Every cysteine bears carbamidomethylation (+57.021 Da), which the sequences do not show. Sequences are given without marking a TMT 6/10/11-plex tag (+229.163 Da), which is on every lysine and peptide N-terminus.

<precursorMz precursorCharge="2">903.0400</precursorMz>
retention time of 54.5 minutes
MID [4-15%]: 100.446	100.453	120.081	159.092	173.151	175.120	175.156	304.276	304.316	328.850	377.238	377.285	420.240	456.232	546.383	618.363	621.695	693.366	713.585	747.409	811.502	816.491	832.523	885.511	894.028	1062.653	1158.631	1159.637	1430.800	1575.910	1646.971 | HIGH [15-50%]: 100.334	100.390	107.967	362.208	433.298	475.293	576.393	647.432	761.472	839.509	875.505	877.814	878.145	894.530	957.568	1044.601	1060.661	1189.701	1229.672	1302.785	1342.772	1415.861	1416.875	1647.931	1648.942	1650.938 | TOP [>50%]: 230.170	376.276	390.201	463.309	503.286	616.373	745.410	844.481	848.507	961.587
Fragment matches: y1+ +K 376.276 | y2+ +S 463.309 | y3+ +L 576.393 | y4+ +A 647.432 | y5+ +N 761.472 | y6+ +S 848.507 | y7+ +L 961.587 | y8+ +V 1060.661 | y9+ +E 1189.701 | y10+ +I 1302.785 | y11+ +I 1415.861 | b1+ +C 390.201 | b2+ +I 503.286 | b3+ +I 616.373 | b4+ +E 745.410 | b5+ +V 844.481 | b6+ +L 957.568 | b7+ +S 1044.601 | b8+ +N 1158.631 | b9+ +A 1229.672 | b10+ +L 1342.772 | a1+ 362.208 | a2+ 475.293 | a5+ 816.491 | prec-H2O++ 894.028 | prec-NH3++ 894.530 | cleaved tag 230.170 | b8+ M+1 1159.637 | y11+ M+1 1416.875
Hits: {"CIIEVLSNALSK": "very strong, 99%"}
Mods: only the fixed ones; Elemental formula: C74[13C]8H143N17[15N]2O23S; Precursor mass error: +6.7 ppm; Share of listed intensity explained: 70%; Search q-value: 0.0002; Protein's organism: Rattus norvegicus; Neutral mass: 1804.065 Da; Residues the ladder does not order: none

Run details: Taxon: Rattus norvegicus. The sample: material: adenohypophysis; multiplexed conditions: negative control and GnRH (gonadorelin) treated. The proteins underwent trypsin digestion. MS/MS on Q Exactive HF, fragmentation by HCD.